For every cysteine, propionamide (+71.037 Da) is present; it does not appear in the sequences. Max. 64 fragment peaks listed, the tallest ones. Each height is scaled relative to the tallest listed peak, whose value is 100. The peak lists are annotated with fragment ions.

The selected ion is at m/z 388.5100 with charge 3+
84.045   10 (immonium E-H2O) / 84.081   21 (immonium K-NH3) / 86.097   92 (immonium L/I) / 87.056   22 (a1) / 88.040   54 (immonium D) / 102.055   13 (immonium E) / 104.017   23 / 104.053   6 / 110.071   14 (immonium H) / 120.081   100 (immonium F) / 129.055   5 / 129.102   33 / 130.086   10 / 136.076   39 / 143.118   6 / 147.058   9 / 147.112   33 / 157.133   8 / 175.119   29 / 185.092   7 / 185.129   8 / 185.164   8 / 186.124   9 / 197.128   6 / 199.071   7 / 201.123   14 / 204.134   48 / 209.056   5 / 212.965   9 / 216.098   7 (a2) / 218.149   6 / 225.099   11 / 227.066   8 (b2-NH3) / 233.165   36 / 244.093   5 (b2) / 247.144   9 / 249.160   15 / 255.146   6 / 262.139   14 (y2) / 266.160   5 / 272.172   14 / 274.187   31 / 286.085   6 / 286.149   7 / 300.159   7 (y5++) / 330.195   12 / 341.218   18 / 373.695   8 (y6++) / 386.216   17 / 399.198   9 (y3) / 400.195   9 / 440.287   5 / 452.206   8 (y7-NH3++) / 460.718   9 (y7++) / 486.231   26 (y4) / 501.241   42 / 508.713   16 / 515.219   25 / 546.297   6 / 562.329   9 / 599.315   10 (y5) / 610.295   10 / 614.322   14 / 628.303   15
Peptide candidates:
  NECFLSHKD (90%)
Chemical formula: C49H74N14O17S
Calculated mass: 1162.5077 Da
Explained intensity: 40%
Cleavages seen: 6 of 8
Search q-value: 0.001
Organism: Bos taurus
Measured neutral mass: 1162.508 Da
Order not shown by the fragments: N1-E2, K8-D9

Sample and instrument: The origin of the sample is Bos taurus. The sample: strain: German Holstein; material: kidney cortex and medulla; medium: total mixed ration, 15% crude protein. The proteins underwent trypsin digestion. The data come from Q Exactive HF.